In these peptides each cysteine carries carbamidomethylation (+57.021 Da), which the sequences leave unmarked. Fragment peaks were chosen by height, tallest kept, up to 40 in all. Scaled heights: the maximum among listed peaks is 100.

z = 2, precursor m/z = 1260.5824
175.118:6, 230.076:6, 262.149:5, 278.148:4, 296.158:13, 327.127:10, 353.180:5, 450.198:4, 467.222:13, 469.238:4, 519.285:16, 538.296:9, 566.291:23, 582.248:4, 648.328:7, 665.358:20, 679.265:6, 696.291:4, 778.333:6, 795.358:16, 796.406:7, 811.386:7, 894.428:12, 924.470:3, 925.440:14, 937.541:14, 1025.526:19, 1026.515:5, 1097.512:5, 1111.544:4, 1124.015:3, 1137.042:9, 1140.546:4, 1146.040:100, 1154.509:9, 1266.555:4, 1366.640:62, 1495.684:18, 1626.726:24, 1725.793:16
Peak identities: 175.118 = y1, 230.076 = b2, 262.149 = y2, 278.148 = internal PPT-H2O, 296.158 = internal PPT, 327.127 = b3, 353.180 = internal PPTG, 467.222 = internal PPTGN, 469.238 = internal PTGNV, 519.285 = y5, 566.291 = internal PPTGNV, 582.248 = b6, 648.328 = y6, 679.265 = b7-NH3, 696.291 = b7, 778.333 = b8-NH3, 795.358 = b8, 811.386 = y7, 894.428 = b9, 924.470 = y8, 1025.526 = y9, 1097.512 = y20++, 1137.042 = y21-H2O++, 1140.546 = y10, 1146.040 = y21++, 1154.509 = b11, 1366.640 = y12, 1495.684 = y13, 1626.726 = y14, 1725.793 = y15
Peptide: NDPPTGNVVMEPEDTLYEGSISR
Chance of being right: 99%
Competing matches: none
Elemental formula: C106H166N28O41S | Precursor mass error: +0.7 ppm | Cleavages seen: 16 of 22 | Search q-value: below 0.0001 | Measured neutral mass: 2519.150 Da | Stretches of unproven order: N1-D2, P4-G6, P12-E13, G19-I21

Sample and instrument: Proteins were cut into peptides with trypsin. Mass spectrometer: Q Exactive HF. Fragmentation method: HCD.